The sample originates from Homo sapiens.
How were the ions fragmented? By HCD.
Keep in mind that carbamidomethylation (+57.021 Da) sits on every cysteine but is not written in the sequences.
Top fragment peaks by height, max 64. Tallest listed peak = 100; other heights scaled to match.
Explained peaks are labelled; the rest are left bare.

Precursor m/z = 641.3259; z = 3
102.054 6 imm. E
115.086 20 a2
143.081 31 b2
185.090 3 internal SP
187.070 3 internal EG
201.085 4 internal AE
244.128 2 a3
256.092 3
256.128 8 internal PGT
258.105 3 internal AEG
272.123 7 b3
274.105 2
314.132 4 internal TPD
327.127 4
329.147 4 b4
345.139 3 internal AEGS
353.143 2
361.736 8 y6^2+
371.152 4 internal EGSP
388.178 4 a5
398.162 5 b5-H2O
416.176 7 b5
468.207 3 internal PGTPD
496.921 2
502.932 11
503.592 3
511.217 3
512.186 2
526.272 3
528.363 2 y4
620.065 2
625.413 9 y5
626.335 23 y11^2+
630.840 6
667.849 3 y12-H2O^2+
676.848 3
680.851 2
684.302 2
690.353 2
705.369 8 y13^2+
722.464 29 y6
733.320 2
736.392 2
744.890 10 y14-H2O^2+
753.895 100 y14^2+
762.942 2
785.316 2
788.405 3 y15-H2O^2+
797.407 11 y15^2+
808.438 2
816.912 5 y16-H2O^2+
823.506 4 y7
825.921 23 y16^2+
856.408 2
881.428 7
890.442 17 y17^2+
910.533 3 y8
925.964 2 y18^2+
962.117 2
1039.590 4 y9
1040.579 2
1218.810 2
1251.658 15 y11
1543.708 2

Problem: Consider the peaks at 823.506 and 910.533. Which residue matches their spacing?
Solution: Gap: 87.027 | Match: serine (S) | Residue mass: 87.032

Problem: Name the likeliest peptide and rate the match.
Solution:
- AAEGSPGTPDESTPPPRKK (99%)